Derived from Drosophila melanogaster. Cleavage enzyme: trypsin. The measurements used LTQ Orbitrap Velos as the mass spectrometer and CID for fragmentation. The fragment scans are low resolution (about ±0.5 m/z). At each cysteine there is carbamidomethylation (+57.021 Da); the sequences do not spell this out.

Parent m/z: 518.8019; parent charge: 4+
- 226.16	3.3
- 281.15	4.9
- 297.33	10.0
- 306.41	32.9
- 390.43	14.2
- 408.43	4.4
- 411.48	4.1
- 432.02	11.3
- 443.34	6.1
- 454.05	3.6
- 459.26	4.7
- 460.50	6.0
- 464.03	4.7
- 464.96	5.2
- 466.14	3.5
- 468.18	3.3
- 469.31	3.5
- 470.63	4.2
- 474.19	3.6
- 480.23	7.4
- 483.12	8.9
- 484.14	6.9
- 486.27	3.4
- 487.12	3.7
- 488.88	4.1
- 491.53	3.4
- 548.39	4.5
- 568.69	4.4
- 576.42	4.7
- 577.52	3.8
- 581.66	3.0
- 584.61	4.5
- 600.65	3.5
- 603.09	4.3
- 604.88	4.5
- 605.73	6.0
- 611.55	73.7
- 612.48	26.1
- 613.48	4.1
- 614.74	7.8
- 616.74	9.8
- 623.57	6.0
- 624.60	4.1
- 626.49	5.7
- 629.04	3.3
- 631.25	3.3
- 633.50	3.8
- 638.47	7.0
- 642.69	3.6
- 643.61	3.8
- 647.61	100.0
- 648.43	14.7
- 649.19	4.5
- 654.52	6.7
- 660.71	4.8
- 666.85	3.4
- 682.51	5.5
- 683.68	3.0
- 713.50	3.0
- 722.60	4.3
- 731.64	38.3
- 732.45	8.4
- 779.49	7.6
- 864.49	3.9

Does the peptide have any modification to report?
No, none to report.

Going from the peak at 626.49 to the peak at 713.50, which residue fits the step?
Here the gap is 87.01, a match for serine (S) with its residue mass of 87.03.

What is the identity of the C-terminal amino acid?
The residue is lysine (K).

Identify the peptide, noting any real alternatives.
TEAKPVSKPAAAAAPAPAAKPK [almost certain]

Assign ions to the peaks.
y6 2+ at 306.41 | y8 2+ at 390.43 | b14 3+ at 432.02 | y4 at 443.34 | y16 3+ at 483.12 | y6 at 611.55 | y6 M+1 at 612.48 | y14 2+ at 616.74 | b6 at 626.49 | b14 2+ at 647.61 | y7 at 682.51 | y7 M+1 at 683.68 | b7 at 713.50 | b16 2+ at 731.64 | y8 at 779.49